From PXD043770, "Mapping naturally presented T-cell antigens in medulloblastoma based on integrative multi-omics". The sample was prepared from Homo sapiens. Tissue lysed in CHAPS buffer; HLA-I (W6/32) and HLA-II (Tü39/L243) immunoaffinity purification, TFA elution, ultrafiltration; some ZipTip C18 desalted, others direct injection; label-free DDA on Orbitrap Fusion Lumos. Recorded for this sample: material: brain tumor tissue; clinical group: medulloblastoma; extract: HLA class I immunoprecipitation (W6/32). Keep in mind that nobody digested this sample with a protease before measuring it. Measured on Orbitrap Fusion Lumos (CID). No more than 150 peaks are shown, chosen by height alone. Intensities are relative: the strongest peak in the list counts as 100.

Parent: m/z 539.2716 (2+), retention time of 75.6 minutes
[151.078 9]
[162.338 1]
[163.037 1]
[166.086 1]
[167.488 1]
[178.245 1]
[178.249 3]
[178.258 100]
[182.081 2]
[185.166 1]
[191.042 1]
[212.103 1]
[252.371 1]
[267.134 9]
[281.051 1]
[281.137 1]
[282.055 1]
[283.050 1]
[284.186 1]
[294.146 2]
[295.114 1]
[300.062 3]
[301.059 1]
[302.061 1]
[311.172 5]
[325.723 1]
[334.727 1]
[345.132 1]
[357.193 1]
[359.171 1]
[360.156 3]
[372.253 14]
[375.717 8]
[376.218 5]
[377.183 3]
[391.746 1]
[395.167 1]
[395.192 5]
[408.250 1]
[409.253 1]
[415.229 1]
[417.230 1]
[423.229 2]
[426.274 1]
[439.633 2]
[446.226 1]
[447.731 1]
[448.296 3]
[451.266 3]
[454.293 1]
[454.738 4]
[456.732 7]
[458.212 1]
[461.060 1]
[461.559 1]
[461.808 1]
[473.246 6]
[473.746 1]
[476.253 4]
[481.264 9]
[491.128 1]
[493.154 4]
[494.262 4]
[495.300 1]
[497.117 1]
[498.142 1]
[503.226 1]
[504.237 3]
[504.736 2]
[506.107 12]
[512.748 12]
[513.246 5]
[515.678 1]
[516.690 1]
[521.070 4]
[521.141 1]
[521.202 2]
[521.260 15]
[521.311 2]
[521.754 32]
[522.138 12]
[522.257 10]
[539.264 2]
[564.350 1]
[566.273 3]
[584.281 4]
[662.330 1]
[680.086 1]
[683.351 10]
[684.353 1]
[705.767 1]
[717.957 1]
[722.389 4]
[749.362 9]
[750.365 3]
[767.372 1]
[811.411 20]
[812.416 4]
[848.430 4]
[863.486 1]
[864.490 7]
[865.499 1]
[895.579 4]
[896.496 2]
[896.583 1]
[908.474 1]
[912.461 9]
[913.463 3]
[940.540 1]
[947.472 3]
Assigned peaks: 166.086 -> y(1); 212.103 -> b(2); 267.134 -> y(2); 294.146 -> b(3)-17; 311.172 -> b(3); 377.183 -> y(3)-18; 395.192 -> y(3); 476.253 -> y(4)-18; 494.262 -> y(4); 566.273 -> b(5)-18; 584.281 -> b(5); 662.330 -> y(5)-18; 683.351 -> b(6); 684.353 -> b(6) iso1; 749.362 -> y(6)-18; 750.365 -> y(6)-18 iso1; 767.372 -> y(6); 811.411 -> b(7); 812.416 -> b(7) iso1; 848.430 -> y(7)-18; 912.461 -> b(8); 913.463 -> b(8) iso1
Peptide: NPVSWVQTF
ID confidence: 99%
Modified residues: none | Explained intensity: 22% | Bonds covered: 6 of 8 | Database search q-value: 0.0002 | Source protein: Protein diaphanous homolog 1 (DIAPH1, O60610) | Position in protein: 175-183 | Protein's organism: Homo sapiens | Order not shown by the fragments: N1-P2, S4-W5